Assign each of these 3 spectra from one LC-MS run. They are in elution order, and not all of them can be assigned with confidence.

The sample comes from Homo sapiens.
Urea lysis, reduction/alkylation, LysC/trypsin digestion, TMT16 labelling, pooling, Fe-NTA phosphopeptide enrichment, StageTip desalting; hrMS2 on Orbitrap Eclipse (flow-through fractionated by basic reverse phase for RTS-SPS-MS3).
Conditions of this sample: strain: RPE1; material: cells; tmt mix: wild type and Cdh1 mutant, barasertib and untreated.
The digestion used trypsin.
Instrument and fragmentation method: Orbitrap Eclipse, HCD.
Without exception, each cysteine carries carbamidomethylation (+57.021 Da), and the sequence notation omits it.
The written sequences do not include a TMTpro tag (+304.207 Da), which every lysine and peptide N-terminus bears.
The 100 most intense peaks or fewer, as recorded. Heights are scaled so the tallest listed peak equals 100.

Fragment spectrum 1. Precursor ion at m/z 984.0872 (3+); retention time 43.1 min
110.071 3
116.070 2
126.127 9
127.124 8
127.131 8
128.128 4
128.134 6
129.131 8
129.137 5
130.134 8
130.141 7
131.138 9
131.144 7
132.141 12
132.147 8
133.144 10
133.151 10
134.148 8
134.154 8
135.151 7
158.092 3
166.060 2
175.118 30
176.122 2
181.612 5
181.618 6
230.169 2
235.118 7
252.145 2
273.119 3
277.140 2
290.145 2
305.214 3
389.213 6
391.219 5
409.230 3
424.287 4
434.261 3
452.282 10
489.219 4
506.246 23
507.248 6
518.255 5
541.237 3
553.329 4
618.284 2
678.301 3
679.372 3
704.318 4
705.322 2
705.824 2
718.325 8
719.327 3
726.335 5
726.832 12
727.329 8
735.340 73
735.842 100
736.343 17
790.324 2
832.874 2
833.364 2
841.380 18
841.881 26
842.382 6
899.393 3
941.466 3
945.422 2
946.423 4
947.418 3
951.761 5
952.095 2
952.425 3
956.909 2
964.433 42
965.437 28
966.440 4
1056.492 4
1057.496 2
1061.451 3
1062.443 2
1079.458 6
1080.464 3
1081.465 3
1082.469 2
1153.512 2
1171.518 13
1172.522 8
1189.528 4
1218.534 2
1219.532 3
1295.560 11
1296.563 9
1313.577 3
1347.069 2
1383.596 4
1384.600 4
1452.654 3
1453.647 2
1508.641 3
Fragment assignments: 175.118 y1, 290.145 y2, 389.213 y3, 518.255 y4, 704.318 y6, 964.433 y8, 1079.458 y9, 618.284 y10++, 735.340 y12++, 841.380 y14++, 452.282 b1, 553.329 b2, 158.092 y1-NH3, 273.119 y2-NH3, 946.423 y8-H2O, 1061.451 y9-H2O, 1218.534 y10-NH3, 678.301 y11-NH3++, 1452.654 y12-NH3, 726.335 y12-H2O++, 726.832 y12-NH3++, 832.874 y14-NH3++, 679.372 b4-H3PO4, 941.466 b6-H3PO4, 1056.492 b7-H3PO4, 1171.518 b8-H3PO4, 1383.596 b10-H3PO4, 424.287 a1, 235.118 PH internal, 391.219 PHR internal, 506.246 DPHR internal, 718.325 PDPHRD internal, 110.071 imm H, 305.214 whole tag, 126.127 tag reporter, 127.124 tag reporter, 127.131 tag reporter, 128.128 tag reporter, 128.134 tag reporter, 129.131 tag reporter, 129.137 tag reporter, 130.134 tag reporter, 130.141 tag reporter, 131.138 tag reporter, 131.144 tag reporter, 132.141 tag reporter, 132.147 tag reporter, 133.144 tag reporter, 133.151 tag reporter, 134.148 tag reporter, 134.154 tag reporter, 135.151 tag reporter, 176.122 y1 M+1, 507.248 DPHR internal M+1, 705.322 y6 M+1, 719.327 PDPHRD internal M+1, 727.329 y12-NH3++ M+1, 735.842 y12++ M+1, 736.343 y12++ M+2, 841.881 y14++ M+1, 842.382 y14++ M+2, 947.418 y8-H2O M+1, 965.437 y8 M+1, 966.440 y8 M+2, 1057.496 b7-H3PO4 M+1, 1080.464 y9 M+1, 1081.465 y9 M+2, 1082.469 y9 M+3, 1172.522 b8-H3PO4 M+1, 1384.600 b10-H3PO4 M+1, 1453.647 y12-NH3 M+1
Best match: FTGS[Phospho]FDDDPDPHRDPYGEEVDR
Posterior probability: 0.99
Elemental formula: C118[13C]7H178N31[15N]2O48P; Calculated monoisotopic mass: 2949.2415 Da; Mass error: -0.6 ppm

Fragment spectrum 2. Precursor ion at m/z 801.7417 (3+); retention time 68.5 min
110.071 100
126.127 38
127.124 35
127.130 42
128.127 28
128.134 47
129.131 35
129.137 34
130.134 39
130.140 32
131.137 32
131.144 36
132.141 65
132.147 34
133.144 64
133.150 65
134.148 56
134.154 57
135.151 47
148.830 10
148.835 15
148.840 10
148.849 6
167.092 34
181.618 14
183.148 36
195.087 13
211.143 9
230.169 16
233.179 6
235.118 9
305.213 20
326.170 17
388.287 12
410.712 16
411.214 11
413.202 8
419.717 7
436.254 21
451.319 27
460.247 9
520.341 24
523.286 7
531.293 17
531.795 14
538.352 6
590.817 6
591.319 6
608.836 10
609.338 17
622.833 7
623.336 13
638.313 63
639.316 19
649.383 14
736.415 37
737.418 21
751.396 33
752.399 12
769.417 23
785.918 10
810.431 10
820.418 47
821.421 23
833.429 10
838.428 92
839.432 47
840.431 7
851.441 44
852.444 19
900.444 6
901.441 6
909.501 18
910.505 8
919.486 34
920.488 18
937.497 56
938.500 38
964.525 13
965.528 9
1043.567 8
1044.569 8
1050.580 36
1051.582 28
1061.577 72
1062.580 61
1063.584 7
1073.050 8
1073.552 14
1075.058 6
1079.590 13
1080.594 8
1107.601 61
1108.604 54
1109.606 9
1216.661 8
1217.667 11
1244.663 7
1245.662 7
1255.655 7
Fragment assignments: 451.319 y1, 436.254 b1, 523.286 b2, 638.313 b3, 751.396 b4, 838.428 b5, 937.497 b6, 1050.580 b7, 1107.601 b8, 1244.663 b9, 622.833 b9++, 520.341 y2-H3PO4, 649.383 y3-H3PO4, 736.415 y4-H3PO4, 851.441 y5-H3PO4, 964.525 y6-H3PO4, 1061.577 y7-H3PO4, 531.293 y7-H3PO4++, 1255.655 y9-H3PO4, 820.418 b5-H2O, 919.486 b6-H2O, 810.431 a5, 909.501 a6, 1216.661 a9, 167.092 GH-CO internal, 183.148 PI-CO internal, 195.087 GH internal, 211.143 PI internal, 235.118 HP internal, 326.170 PID internal, 413.202 PIDS internal, 110.071 imm H, 305.213 whole tag, 126.127 tag reporter, 127.124 tag reporter, 127.130 tag reporter, 128.127 tag reporter, 128.134 tag reporter, 129.131 tag reporter, 129.137 tag reporter, 130.134 tag reporter, 130.140 tag reporter, 131.137 tag reporter, 131.144 tag reporter, 132.141 tag reporter, 132.147 tag reporter, 133.144 tag reporter, 133.150 tag reporter, 134.148 tag reporter, 134.154 tag reporter, 135.151 tag reporter, 531.795 y7-H3PO4++ M+1, 639.316 b3 M+1, 737.418 y4-H3PO4 M+1, 752.399 b4 M+1, 821.421 b5-H2O M+1, 839.432 b5 M+1, 840.431 b5 M+2, 852.444 y5-H3PO4 M+1, 910.505 a6 M+1, 920.488 b6-H2O M+1, 938.500 b6 M+1, 965.528 y6-H3PO4 M+1, 1051.582 b7 M+1, 1062.580 y7-H3PO4 M+1, 1063.584 y7-H3PO4 M+2, 1108.604 b8 M+1, 1109.606 b8 M+2, 1217.667 a9 M+1, 1245.662 b9 M+1
Best match: MSDLSVIGHPIDSES[Phospho]K
Posterior probability: 0.70
Runners-up: MSDLSVIGHPIDS[Phospho]ESK, probability 0.30
Positional isomers that this scan does not fully resolve.

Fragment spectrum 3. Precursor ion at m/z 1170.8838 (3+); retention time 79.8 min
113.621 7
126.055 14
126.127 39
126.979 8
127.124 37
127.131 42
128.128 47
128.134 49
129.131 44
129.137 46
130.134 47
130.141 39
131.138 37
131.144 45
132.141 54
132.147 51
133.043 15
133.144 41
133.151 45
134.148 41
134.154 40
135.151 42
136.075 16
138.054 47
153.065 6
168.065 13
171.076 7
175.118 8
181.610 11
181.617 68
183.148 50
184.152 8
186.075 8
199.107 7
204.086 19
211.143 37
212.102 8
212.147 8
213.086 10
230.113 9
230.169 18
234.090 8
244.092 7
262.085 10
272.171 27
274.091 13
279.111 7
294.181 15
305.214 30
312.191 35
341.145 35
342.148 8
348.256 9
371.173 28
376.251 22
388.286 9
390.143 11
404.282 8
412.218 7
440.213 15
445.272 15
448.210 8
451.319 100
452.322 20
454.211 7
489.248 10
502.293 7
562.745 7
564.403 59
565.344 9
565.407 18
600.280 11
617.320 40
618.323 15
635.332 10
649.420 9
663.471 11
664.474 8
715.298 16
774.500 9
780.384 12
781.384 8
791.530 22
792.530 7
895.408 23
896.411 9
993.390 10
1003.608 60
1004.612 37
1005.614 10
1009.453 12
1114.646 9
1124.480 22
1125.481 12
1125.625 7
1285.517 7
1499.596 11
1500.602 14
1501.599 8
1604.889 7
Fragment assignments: 451.319 y1, 564.403 y2, 663.471 y3, 791.530 y4, 1003.608 y6, 376.251 b1, 715.298 b4, 993.390 b6, 774.500 y4-NH3, 1114.646 y7-NH3, 445.272 b2-H3PO4, 502.293 b3-H3PO4, 617.320 b4-H3PO4, 780.384 b5-H3PO4, 895.408 b6-H3PO4, 1009.453 b7-H3PO4, 1124.480 b8-H3PO4, 1499.596 b11-H3PO4, 348.256 a1, 294.181 PIT-H2O internal, 312.191 PIT internal, 341.145 QPD internal, 371.173 PLC internal, 390.143 CTQ internal, 440.213 PDQV internal, 600.280 PLCTQ internal, 133.043 imm C(cam), 136.075 imm Y, 305.214 whole tag, 126.127 tag reporter, 127.124 tag reporter, 127.131 tag reporter, 128.128 tag reporter, 128.134 tag reporter, 129.131 tag reporter, 129.137 tag reporter, 130.134 tag reporter, 130.141 tag reporter, 131.138 tag reporter, 131.144 tag reporter, 132.141 tag reporter, 132.147 tag reporter, 133.144 tag reporter, 133.151 tag reporter, 134.148 tag reporter, 134.154 tag reporter, 135.151 tag reporter, 342.148 QPD internal M+1, 452.322 y1 M+1, 565.407 y2 M+1, 618.323 b4-H3PO4 M+1, 664.474 y3 M+1, 781.384 b5-H3PO4 M+1, 792.530 y4 M+1, 896.411 b6-H3PO4 M+1, 1004.612 y6 M+1, 1005.614 y6 M+2, 1125.481 b8-H3PO4 M+1, 1500.602 b11-H3PO4 M+1, 1501.599 b11-H3PO4 M+2
Best match: AS[Phospho]GDYDNDCTNPITPLCTQPDQVIK
Posterior probability: 0.99
Elemental formula: C133[13C]14H235N34[15N]4O54PS2; Calculated monoisotopic mass: 3509.6341 Da; Mass error: -1.3 ppm